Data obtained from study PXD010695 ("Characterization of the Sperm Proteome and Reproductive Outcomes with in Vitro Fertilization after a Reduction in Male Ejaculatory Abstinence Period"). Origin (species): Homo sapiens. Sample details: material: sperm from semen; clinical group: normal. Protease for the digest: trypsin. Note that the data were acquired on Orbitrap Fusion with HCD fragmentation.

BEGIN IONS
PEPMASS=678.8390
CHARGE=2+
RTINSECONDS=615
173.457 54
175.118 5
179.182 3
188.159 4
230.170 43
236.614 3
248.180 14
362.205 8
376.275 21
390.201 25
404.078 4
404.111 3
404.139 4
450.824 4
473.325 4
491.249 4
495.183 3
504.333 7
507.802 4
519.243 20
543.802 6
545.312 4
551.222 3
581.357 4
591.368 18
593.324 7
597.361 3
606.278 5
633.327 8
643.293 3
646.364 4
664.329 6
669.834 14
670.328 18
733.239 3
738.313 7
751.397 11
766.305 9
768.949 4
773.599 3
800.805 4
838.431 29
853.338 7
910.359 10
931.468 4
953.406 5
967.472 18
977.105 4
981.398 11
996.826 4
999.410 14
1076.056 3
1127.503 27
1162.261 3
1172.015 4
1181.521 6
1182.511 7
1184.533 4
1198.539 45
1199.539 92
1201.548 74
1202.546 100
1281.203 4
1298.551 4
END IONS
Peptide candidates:
1. [TMT6plex]-C[Carbamidomethyl]ESC[Carbamidomethyl]SGAK[TMT6plex] 99%
PTMs: a TMT 6/10/11-plex tag on the N-terminus, carbamidomethylation on C1, carbamidomethylation on C4 and a TMT 6/10/11-plex tag on K8
Matched intensity: 34%
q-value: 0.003
Protein match: DnaJ homolog subfamily A member 4 (DNAJA4, Q8WW22)
Protein positions: 194-201
Observed mass: 1355.663 Da
Order taken from the database: none
Assigned peaks: 376.275 [y(1)] | 504.333 [y(3)] | 591.368 [y(4)] | 751.397 [y(5)] | 838.431 [y(6)] | 967.472 [y(7)] | 390.201 [b(1)] | 519.243 [b(2)] | 606.278 [b(3)] | 766.305 [b(4)] | 853.338 [b(5)] | 910.359 [b(6)] | 981.398 [b(7)] | 362.205 [a(1)] | 491.249 [a(2)] | 738.313 [a(4)] | 953.406 [a(7)] | 669.834 [p-H2O²⁺] | 670.328 [p-NH3²⁺] | 230.170 [whole tag]